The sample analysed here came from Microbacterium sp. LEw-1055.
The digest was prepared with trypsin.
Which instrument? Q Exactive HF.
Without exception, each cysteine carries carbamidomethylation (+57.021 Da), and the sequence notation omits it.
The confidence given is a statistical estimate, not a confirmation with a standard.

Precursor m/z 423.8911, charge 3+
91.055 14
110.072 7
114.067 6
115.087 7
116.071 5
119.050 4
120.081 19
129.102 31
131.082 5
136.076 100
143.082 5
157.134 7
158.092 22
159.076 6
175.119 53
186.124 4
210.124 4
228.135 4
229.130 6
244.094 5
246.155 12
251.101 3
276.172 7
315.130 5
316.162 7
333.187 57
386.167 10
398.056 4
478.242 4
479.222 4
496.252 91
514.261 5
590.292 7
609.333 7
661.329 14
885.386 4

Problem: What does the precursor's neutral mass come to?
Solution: Using (m/z − 1.00728) × 3, the mass is 1268.651 Da.

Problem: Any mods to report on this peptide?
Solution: No modification to report.

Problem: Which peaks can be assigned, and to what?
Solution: 175.119 = y1 +R; 246.155 = y2 +A; 333.187 = y3 +S; 496.252 = y4 +Y; 609.333 = y5 +L; 276.172 = b2 +FK; 590.292 = b6; 661.329 = b7 +A; 158.092 = y1-17; 229.130 = y2-17; 316.162 = y3-17; 478.242 = y4-18; 479.222 = y4-17; 115.087 = internal AA-28; 131.082 = internal SA-28; 143.082 = internal AA; 159.076 = internal SA; 244.094 = internal AGD; 251.101 = internal YS; 315.130 = internal AAGD; 120.081 = imm. F; 136.076 = imm. Y

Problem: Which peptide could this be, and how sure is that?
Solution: FKAAGDALYSAR 98%

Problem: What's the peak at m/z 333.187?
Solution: Identity of m/z 333.187: y3 - the last 3 residues (SAR), charge 1+.

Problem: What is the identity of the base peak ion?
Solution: The ion at m/z 136.076 is imm. Y, corresponding to the immonium ion of tyrosine.

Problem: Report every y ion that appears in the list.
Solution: y1, y2, y3, y4 and y5.

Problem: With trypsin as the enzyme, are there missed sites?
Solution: The peptide has 1, after K2.